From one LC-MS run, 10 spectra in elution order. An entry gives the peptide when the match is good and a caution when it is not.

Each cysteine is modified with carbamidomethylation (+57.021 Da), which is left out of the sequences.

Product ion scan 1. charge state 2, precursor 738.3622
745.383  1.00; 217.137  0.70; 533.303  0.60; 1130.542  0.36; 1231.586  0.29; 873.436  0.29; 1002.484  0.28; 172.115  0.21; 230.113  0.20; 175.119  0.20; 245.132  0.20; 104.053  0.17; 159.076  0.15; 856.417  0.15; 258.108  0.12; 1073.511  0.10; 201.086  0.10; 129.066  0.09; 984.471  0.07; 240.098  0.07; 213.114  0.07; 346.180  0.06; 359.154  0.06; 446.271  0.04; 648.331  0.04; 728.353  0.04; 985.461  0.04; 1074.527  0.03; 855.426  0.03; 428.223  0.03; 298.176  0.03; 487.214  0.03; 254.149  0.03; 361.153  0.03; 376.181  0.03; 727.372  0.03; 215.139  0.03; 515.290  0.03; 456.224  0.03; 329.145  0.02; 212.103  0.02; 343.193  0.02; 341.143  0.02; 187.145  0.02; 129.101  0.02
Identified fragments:
y4 446.27
y5 +S 533.30
y6 +D 648.33
y7 +P 745.38
y8 +Q 873.44
y9 +E 1002.48
y10 +A 1073.51
y11 +G 1130.54
y12 +T 1231.59
b2 +ML 245.13
b3 +T 346.18
y5-H2O 515.29
y7-H2O 727.37
y7-NH3 728.35
y8-H2O 855.43
y8-NH3 856.42
y8-H2O++ 428.22
y9-H2O 984.47
y9-NH3 985.46
b5-H2O 456.22
a2 217.14
internal GA 129.07
internal TG 159.08
internal LT-CO 187.15
internal AE 201.09
internal TGA-H2O 212.10
internal LT 215.14
internal TGA 230.11
internal EQ-H2O 240.10
internal EQ 258.11
internal AEQ 329.15
internal QPD 341.14
internal TGAE 359.15
imm. M 104.05
Assignment: MLTGAEQPDSGSIR[Methyl]
ID confidence: 30%

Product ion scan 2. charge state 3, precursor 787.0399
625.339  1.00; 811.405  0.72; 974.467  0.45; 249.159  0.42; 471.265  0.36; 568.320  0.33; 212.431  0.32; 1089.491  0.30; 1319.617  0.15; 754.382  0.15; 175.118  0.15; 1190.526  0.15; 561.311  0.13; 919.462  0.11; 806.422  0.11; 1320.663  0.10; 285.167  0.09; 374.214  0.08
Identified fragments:
y1 +R 175.12
y3 +AQ 374.21
y4 +P 471.27
y5 +P 568.32
y6 +G 625.34
y7 +E 754.38
y8 +G 811.41
y9 +Y 974.47
y10 +D 1089.49
y11 +T 1190.53
b4 561.31
y2-H2O 285.17
a2 249.16
Assignment: IYQRPFGGM[Oxidation]TTDYGEGPPAQR at M+2
ID confidence: 90%
Competing matches: IYQRP[Oxidation]FGGMTTDYGEGPPAQR at M+2 (5%)
Localization is not certain.

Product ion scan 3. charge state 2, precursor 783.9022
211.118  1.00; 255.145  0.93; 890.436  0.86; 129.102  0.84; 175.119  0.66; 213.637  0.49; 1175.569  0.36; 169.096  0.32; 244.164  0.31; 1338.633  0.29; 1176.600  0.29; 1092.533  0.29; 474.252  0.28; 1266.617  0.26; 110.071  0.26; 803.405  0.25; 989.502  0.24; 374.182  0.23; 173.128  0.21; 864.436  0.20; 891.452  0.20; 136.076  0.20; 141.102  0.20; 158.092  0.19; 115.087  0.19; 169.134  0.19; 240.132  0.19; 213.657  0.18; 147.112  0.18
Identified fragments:
y1 +R 175.12
y4 +AMP 474.25
y7 +TVE 803.41
y8 +S 890.44
y9 +V 989.50
y10 +W 1175.57
y11 +Y 1338.63
b7 864.44
b9 +VE 1092.53
y1-NH3 158.09
y2-NH3 255.15
b2-NH3 211.12
b3-NH3 374.18
imm. Y 136.08
Assignment: ARYWVSTVEAMPR at M+1
ID confidence: 99%

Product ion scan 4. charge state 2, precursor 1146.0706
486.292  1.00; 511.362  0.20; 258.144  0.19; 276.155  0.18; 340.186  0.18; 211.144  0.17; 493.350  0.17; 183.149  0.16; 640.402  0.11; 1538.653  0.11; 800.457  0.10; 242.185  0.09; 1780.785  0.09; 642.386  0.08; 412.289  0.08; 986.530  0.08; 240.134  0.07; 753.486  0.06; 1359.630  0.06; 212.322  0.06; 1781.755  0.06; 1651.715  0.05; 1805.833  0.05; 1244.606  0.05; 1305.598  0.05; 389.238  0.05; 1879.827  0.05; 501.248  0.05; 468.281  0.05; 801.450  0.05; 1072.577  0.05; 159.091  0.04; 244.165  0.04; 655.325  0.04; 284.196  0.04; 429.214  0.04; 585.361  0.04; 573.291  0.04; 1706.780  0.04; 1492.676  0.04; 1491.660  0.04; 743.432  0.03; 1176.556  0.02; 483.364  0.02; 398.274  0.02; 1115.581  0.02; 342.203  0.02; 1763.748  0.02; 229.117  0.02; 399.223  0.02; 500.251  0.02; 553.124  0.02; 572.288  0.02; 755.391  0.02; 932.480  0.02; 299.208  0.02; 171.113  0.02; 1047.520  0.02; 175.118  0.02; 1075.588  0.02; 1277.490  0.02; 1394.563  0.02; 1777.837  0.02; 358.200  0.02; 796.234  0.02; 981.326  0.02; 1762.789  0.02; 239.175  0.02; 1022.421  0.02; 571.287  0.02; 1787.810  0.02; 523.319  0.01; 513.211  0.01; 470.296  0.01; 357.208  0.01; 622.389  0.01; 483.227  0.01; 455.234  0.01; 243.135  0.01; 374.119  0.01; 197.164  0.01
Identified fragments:
y2 +EK 276.16
y3 +L 389.24
y4 +P 486.29
y5 +V 585.36
y6 +G 642.39
y7 +T 743.43
y8 +G 800.46
y9 +W 986.53
y10 +E 1115.58
y11 +E 1244.61
y12 +D 1359.63
y2-H2O 258.14
y4-H2O 468.28
b16-NH3 1787.81
internal GL 171.11
internal PL-CO 183.15
internal PL 211.14
internal VE 229.12
internal LK 242.19
internal EL 243.14
internal GLK 299.21
internal PLE 340.19
internal VEL 342.20
internal DEE 374.12
internal GLKV 398.27
internal LKVE 470.30
imm. W 159.09
Assignment: MGLKVELCDEEWGTGVPLEK at M+1
ID confidence: 90%

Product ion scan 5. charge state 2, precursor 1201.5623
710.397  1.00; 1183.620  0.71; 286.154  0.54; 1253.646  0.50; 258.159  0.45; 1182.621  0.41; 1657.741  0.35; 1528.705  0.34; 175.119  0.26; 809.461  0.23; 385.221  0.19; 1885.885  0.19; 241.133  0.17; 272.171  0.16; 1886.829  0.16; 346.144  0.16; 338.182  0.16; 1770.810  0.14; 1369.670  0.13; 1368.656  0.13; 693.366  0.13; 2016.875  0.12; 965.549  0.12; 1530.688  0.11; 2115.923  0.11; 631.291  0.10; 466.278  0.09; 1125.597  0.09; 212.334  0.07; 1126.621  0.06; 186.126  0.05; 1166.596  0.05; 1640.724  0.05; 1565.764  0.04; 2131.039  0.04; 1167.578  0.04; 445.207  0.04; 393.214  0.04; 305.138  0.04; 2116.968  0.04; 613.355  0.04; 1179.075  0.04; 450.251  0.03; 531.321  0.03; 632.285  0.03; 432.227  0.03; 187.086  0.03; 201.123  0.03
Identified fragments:
y1 +R 175.12
y2 +Y 338.18
y3 +K 466.28
y4 +F 613.36
y5 +P 710.40
y6 +V 809.46
y8 +GV 965.55
y9 +C 1125.60
y10 +G 1182.62
y11 +A 1253.65
y12 +D 1368.66
y13 +C 1528.71
y14 +E 1657.74
y15 +I 1770.81
y16 +D 1885.89
y17 +M 2016.88
b2 +WV 286.15
b3 +V 385.22
b5 +MD 631.29
y5-NH3 693.37
y14-NH3 1640.72
a2 258.16
internal VMD 346.14
y10 isotope 1183.62
y12 isotope 1369.67
Assignment: WVVMDIECDAGCGVVPFKYR at M+1
ID confidence: 99%

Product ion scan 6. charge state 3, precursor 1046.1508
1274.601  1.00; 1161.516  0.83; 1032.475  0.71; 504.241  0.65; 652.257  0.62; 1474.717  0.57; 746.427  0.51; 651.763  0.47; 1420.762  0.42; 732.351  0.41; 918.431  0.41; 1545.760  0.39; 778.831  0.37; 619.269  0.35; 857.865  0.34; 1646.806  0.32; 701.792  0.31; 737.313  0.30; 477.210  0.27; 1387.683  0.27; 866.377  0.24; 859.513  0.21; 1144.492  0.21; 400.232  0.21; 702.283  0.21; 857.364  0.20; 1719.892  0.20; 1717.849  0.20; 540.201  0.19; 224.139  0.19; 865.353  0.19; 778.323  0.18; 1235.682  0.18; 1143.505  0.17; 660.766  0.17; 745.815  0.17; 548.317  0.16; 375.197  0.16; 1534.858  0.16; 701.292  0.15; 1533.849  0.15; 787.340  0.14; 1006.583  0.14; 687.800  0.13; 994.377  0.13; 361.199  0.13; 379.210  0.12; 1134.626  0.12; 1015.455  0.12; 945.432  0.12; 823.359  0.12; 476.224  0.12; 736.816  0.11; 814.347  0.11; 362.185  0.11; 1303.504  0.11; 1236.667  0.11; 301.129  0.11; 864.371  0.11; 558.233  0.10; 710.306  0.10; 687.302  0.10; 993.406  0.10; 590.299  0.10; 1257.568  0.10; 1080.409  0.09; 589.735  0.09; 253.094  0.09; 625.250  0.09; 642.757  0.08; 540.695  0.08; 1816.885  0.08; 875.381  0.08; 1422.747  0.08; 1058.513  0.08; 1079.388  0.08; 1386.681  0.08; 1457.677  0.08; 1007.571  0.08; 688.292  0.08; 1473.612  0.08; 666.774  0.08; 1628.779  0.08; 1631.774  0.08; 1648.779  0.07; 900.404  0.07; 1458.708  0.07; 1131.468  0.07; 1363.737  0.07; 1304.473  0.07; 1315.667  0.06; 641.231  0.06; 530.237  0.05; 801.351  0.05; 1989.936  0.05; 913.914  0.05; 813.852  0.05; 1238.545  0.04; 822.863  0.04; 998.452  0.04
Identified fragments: none
Assignment: no confident match

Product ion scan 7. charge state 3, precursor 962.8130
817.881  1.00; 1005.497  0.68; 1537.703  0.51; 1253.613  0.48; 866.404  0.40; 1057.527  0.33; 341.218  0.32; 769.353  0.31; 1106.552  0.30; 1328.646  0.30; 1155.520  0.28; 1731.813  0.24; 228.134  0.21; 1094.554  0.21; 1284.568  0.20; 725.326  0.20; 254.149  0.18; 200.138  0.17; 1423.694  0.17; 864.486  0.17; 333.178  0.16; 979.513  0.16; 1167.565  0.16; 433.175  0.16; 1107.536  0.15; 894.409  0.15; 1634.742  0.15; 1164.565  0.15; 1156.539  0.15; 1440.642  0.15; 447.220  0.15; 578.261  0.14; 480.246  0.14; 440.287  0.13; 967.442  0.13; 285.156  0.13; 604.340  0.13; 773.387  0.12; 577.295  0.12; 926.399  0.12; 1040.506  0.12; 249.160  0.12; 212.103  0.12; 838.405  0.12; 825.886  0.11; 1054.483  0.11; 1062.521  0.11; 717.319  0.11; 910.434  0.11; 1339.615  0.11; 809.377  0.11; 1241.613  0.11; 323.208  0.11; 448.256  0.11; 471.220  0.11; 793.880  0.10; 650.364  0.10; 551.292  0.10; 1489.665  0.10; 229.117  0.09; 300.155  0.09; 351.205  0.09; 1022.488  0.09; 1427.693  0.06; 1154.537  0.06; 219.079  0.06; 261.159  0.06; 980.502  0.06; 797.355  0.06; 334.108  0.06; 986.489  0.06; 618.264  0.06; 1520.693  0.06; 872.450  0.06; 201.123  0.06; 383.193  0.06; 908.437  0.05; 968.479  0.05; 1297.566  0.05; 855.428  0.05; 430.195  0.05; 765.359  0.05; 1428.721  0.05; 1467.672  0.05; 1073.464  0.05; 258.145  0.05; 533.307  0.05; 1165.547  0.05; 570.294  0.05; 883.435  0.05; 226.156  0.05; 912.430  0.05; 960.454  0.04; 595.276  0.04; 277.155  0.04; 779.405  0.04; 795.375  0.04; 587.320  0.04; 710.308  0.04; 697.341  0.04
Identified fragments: none
Assignment: unidentified

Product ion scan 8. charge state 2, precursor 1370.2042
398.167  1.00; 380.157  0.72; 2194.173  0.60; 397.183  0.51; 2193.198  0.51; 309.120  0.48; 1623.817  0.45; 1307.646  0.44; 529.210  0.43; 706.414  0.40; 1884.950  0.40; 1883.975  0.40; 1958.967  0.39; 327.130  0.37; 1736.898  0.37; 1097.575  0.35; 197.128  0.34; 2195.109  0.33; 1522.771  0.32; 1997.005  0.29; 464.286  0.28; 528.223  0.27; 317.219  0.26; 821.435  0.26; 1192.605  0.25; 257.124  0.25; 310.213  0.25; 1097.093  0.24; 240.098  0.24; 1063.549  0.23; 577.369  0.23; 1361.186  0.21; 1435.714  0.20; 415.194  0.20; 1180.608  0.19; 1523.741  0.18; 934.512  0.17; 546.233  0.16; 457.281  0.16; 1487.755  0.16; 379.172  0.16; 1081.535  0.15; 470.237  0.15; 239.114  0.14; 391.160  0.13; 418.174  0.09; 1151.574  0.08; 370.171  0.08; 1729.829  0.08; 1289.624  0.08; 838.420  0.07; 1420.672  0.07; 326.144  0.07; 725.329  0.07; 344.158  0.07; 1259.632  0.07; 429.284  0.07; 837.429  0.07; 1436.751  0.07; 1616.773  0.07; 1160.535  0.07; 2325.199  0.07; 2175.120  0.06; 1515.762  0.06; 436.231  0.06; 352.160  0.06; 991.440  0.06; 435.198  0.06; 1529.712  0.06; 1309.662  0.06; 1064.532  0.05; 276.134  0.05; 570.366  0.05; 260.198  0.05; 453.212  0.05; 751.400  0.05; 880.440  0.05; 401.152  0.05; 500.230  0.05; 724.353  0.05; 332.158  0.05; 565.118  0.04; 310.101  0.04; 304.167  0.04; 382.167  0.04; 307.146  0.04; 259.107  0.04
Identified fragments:
y2 +LK 260.20
y3 +G 317.22
y4 +F 464.29
y5 +L 577.37
y6 +E 706.41
y7 +D 821.44
y8 +I 934.51
y9 +E 1063.55
y10 +E 1192.61
y11 +D 1307.65
y12 +K 1435.71
y13 +S 1522.77
y14 +T 1623.82
y15 +L 1736.90
y16 +F 1883.98
y19 +PVI 2193.20
y19++ 1097.09
b2 +QQ 257.12
b3 +S 344.16
b4 +A 415.19
b5 +M 546.23
b15++ 838.42
b19++ 1081.54
y11-H2O 1289.62
y19-H2O 2175.12
b2-H2O 239.11
b2-NH3 240.10
b3-H2O 326.14
b3-NH3 327.13
b4-H2O 397.18
b4-NH3 398.17
b5-H2O 528.22
b5-NH3 529.21
b7-H2O 724.35
b7-NH3 725.33
b8-H2O 837.43
b10-H2O 1097.58
p-NH3++ 1361.19
internal PV 197.13
internal PVI 310.21
internal QSAM 418.17
internal PVIF 457.28
internal PVIFL 570.37
Assignment: QQSAMPVIFLTSKDEEIDELFGLK at M+1
ID confidence: 99%

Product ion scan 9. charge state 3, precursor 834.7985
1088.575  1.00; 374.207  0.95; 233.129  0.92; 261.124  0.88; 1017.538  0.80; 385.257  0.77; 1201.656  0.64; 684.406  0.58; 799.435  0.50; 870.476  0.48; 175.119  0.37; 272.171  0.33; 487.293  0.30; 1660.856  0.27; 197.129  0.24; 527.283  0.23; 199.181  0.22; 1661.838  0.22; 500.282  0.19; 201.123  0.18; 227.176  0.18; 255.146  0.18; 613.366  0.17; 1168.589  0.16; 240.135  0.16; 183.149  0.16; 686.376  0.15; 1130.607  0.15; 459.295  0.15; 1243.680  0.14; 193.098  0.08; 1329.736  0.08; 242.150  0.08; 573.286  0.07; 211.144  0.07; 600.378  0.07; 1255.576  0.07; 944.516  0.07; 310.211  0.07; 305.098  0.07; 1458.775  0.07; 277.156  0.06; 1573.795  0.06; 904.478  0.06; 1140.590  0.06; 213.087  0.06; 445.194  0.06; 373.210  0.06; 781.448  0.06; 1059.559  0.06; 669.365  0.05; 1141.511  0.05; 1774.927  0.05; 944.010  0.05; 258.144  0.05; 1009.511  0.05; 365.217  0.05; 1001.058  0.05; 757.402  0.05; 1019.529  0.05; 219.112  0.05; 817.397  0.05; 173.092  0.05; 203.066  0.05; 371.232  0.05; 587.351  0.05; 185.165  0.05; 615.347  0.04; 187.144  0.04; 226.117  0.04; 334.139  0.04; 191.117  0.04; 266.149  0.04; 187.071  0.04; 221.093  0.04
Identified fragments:
y1 +R 175.12
y2 +P 272.17
y3 +L 385.26
y12 1329.74
y13 +E 1458.78
y14 +D 1573.80
y15 +S 1660.86
y17++ +LL 944.01
y20++ +PYL 1130.61
b3 +AGI 242.15
b6 +PYL 615.35
y2-NH3 255.15
a6 587.35
y17++ isotope 944.52
Assignment: AGIPYLLLSDEDLAFADALKLPR at M+1
ID confidence: 90%

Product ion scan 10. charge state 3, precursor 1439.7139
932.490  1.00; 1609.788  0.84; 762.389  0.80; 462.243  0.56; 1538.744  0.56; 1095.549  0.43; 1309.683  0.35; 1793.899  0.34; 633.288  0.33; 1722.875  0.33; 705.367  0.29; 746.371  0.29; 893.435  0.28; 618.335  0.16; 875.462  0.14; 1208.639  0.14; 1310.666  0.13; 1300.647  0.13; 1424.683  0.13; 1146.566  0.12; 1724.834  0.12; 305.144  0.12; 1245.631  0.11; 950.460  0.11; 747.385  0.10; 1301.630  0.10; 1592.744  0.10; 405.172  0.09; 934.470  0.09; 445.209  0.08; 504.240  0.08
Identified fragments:
y3 +WTR 462.24
y5 +GV 618.34
y6 +S 705.37
y7 +G 762.39
y8 +L 875.46
y9 +G 932.49
y10 +Y 1095.55
y11 +L 1208.64
y12 +T 1309.68
y13 +D 1424.68
y14 +N 1538.74
y15 +A 1609.79
y16 +I 1722.88
y17 +A 1793.90
b4 504.24
b5 +E 633.29
b6 +I 746.37
b7 +F 893.44
b8 +G 950.46
b10 +PV 1146.57
y3-NH3 445.21
y15-NH3 1592.74
internal FQE 405.17
Assignment: VFQEEIFGPVLAVTTFEDDAEALAIANDTLYGLGSGVWTR at M+2
ID confidence: 90%

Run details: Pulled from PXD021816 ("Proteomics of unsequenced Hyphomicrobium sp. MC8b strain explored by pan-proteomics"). Species: Hyphomicrobium sp. MC8b. The sample: strain: MC8b; material: cells; medium: mineral minimal medium; time: exponential phase; genome: PRJEB40967. Proteolysis was carried out with trypsin. Acquisition was done on Q Exactive HF.